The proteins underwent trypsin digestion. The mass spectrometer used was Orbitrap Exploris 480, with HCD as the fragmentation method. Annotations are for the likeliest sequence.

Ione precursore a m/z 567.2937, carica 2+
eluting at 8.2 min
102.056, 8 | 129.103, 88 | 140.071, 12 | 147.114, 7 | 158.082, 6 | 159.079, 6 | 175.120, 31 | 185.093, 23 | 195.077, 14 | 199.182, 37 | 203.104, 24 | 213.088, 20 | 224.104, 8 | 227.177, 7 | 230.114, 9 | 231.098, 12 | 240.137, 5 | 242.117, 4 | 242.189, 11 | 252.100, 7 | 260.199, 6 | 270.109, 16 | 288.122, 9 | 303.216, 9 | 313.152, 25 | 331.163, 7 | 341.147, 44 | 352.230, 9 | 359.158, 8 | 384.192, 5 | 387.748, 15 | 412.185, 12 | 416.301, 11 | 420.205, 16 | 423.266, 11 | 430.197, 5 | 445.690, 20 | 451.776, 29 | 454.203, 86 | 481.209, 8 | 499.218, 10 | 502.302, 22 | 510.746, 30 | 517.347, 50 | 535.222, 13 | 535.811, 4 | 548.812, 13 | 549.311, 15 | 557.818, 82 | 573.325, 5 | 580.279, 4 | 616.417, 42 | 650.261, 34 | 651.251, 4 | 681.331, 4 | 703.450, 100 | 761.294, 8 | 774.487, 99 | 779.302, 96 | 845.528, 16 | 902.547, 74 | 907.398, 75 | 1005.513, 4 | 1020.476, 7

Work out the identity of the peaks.
immonium E: 102.056
y1: 175.120
a2: 199.182
b2: 227.177
y3: 420.205
y7-NH3^2+: 445.690
y7^2+: 454.203
y8^2+: 510.746
y5: 650.261
y6-H2O: 761.294
y6: 779.302
y7: 907.398
y8: 1020.476

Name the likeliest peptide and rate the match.
LLKEDDMNR - good, 90%
Likely co-fragmented peptide: ETGAASVTLKR (2+, m/z 566.82): b2 231.098, b3 288.122, y2 303.216, b4 359.158, y3 416.301, b5 430.197, y4 517.347, y5 616.417, y6 703.450, y7 774.487, y8 845.528, y9 902.547